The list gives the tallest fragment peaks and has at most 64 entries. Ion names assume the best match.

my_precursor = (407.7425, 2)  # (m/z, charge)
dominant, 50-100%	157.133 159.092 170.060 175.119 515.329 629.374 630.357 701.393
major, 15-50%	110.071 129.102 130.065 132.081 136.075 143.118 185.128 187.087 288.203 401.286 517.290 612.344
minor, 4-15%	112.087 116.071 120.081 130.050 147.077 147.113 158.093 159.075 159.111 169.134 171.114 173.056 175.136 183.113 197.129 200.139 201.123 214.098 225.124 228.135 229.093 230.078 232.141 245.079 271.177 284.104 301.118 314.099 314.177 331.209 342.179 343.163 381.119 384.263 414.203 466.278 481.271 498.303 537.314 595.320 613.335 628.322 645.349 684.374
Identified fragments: [(701.393, "y6"), (630.357, "y5"), (515.329, "y4"), (175.119, "y1"), (157.133, "a2"), (612.344, "y5-H2O"), (288.203, "y2"), (185.128, "b2"), (401.286, "y3"), (271.177, "y2-NH3"), (343.163, "internal DNL"), (158.093, "y1-NH3"), (230.078, "internal DN"), (498.303, "y4-NH3"), (684.374, "y6-NH3"), (228.135, "internal NL"), (613.335, "y5-NH3"), (112.087, "R-NH3 immonium"), (200.139, "internal NL-CO"), (384.263, "y3-NH3")]
Matches:
1. LADNLLR	high
Calculated mass: 813.4709 Da
Precursor mass error: -0.5 ppm
Backbone bonds with an ion: 6 of 6
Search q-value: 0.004
Protein's organism: Homo sapiens
Termini: one end was not made by the enzyme
Order taken from the database: none

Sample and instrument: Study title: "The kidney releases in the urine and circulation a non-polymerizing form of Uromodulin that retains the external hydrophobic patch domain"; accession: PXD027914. The biological source of the sample is Homo sapiens. Sample details: material: urine; method: Orbitrap Exploris 480, FAIMS 3 compensation voltages, 180 min gradient. Peptides were generated by digestion with trypsin. Dissociation method: HCD.